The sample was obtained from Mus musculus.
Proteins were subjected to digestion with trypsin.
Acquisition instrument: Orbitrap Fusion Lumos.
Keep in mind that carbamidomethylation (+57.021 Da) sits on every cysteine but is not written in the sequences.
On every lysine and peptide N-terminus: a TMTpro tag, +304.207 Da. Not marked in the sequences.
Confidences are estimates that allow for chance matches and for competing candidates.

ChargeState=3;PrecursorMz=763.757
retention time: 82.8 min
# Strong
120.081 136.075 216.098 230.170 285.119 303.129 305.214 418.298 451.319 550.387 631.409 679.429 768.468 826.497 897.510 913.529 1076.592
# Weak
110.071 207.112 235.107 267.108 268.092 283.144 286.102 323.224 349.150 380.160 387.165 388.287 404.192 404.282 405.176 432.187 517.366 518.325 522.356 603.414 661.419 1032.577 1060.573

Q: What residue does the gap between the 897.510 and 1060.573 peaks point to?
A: The observed gap, 163.063, agrees with the residue mass of tyrosine (Y), 163.063.

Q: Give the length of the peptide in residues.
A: A total of 14 residues.

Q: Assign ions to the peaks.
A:
451.319  y1 +K
522.356  y2 +A
404.282  b1 +V
518.325  b2 +N
631.409  b3 +I
768.468  b4 +H
897.510  b5 +E
1060.573  b6 +Y
603.414  a3
1032.577  a6
432.187  int(LGNM(ox))
110.071  imm. H
136.075  imm. Y
305.214  intact tag

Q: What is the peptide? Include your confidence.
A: VNIHEYYLGNM(ox)LAK
Certainty: confident, 99%